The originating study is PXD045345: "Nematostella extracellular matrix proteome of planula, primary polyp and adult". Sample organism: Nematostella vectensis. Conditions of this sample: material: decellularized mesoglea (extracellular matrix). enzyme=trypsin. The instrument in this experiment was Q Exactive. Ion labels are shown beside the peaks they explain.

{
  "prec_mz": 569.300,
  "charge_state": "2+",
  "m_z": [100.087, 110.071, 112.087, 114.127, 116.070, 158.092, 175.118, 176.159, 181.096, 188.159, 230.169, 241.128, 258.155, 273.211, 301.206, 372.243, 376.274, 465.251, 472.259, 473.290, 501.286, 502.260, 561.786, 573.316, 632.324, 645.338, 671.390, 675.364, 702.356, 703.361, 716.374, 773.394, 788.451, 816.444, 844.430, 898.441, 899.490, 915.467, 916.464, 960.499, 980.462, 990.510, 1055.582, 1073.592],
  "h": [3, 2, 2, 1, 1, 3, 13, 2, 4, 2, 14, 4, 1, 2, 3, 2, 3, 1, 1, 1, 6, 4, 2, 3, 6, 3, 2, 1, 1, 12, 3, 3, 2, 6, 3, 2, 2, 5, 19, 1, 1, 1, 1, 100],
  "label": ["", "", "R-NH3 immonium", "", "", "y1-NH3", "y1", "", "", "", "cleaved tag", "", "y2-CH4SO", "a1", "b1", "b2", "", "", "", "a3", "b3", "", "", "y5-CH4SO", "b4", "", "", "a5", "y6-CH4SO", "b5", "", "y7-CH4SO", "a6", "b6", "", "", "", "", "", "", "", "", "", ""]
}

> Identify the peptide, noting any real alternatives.
[TMT6plex]-AAEMALM[Oxidation]R (prob. 99%)

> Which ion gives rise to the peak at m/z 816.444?
m/z 816.444 is assigned as b6, that is, the first 6 residues (AAEMAL), charge 1+.

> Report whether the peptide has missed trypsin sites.
None present.